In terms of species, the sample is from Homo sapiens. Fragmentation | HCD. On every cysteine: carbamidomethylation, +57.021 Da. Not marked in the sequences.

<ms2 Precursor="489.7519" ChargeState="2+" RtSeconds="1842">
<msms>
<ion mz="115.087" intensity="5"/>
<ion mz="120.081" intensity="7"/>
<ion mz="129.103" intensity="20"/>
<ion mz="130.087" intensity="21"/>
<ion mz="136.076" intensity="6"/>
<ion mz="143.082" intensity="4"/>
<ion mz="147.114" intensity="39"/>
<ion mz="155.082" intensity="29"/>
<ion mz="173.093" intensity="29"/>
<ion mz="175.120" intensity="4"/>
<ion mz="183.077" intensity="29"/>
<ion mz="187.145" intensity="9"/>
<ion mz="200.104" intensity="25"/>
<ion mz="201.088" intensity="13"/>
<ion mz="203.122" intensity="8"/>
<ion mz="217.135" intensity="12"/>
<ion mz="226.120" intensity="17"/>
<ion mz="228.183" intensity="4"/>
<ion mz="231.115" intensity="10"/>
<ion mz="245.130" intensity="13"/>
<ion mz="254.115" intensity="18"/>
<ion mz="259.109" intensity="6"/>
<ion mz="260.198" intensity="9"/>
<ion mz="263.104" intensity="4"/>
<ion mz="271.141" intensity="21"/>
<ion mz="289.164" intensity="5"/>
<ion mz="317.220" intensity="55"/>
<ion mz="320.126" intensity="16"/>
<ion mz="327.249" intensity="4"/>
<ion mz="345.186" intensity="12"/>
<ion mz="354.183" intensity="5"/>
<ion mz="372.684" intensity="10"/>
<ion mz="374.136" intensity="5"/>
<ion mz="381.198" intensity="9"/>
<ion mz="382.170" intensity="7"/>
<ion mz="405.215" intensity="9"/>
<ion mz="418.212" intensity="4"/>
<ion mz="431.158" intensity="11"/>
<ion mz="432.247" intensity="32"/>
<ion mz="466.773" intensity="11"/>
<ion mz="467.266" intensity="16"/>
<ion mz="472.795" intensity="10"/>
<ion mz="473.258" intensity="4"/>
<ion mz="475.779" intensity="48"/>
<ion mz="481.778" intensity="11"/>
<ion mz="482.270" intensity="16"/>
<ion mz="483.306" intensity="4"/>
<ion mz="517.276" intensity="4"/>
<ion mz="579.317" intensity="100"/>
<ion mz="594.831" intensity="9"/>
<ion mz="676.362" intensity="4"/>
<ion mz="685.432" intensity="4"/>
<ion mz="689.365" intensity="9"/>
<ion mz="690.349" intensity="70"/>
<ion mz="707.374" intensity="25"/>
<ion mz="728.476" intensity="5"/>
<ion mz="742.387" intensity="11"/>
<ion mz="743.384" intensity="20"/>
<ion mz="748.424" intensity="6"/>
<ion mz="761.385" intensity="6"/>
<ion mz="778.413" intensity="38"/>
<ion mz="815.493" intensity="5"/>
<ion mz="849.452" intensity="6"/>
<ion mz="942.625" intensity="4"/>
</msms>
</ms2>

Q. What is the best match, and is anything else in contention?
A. EAAQFDGLK
Assignment confidence: 99%

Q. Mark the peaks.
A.
ion	m/z
y5+	579.317
y6-NH3+	690.349
y3+	317.220
y1+	147.114
y7+	778.413
y4+	432.247
a2+	173.093
b2-H2O+	183.077
int(AQ)	200.104
y6+	707.374
y1-NH3+	130.087
int(AAQ)	271.141
y1-H2O+	129.103
b3-H2O+	254.115
int(FDG)	320.126
b2+	201.088
y6-H2O++	345.186
y2+	260.198
y6-H2O+	689.365
y7-NH3++	381.198
b4-H2O+	382.170
imm F	120.081
y8+	849.452
y7-NH3+	761.385
int(AA-CO)	115.087
int(AA)	143.082
int(AAQF)	418.212
int(FD)	263.104

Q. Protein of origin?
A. Protein-arginine deiminase type-1 (PADI1, Q9ULC6), residues 512 to 520.